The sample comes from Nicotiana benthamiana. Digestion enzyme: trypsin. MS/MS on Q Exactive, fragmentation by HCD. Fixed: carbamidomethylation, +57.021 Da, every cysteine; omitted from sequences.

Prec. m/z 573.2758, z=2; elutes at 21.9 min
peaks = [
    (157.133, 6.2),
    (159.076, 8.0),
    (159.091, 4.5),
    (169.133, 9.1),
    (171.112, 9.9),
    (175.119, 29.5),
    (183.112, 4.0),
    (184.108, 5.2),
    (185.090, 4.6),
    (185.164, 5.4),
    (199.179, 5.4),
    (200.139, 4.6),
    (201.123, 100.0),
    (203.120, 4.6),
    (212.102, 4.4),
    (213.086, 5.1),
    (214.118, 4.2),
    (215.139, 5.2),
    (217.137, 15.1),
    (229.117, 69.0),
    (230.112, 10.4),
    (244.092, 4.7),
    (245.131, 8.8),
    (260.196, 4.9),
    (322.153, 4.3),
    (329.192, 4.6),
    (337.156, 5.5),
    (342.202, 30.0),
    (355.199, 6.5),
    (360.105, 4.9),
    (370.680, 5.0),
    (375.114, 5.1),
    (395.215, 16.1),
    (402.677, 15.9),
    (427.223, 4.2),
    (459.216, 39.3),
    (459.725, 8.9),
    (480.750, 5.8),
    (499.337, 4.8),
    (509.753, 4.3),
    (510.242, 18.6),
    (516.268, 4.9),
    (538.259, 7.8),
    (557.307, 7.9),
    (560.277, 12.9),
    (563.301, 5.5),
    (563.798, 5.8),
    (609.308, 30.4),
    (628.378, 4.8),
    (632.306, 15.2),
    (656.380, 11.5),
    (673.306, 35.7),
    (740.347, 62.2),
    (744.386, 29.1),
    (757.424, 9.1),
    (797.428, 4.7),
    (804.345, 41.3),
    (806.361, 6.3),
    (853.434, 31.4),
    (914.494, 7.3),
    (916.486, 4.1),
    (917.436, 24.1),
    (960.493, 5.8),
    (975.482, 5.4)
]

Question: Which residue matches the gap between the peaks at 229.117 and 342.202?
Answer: Peak-to-peak difference 113.085; matches leucine or isoleucine (L/I), residue mass 113.084.

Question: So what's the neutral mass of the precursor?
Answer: Using (m/z − 1.00728) × 2, the mass is 1144.537 Da.

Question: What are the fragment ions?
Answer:
175.119  y(1) +R
322.153  y(2) +M[Oxidation]
459.216  y(3) +H
673.306  y(5) +VD
337.156  y(5)²⁺
804.345  y(6) +M
402.677  y(6)²⁺
917.436  y(7) +I
229.117  b(2) +DI
342.202  b(3) +I
395.215  y(3)-CH4SO
510.242  y(4)-CH4SO
609.308  y(5)-CH4SO
740.347  y(6)-CH4SO
370.680  y(6)-CH4SO²⁺
853.434  y(7)-CH4SO
201.123  a(2)
217.137  internal IM-CO
245.131  internal IM

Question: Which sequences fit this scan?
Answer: DIIMVDHM[Oxidation]R
Posterior probability: 0.99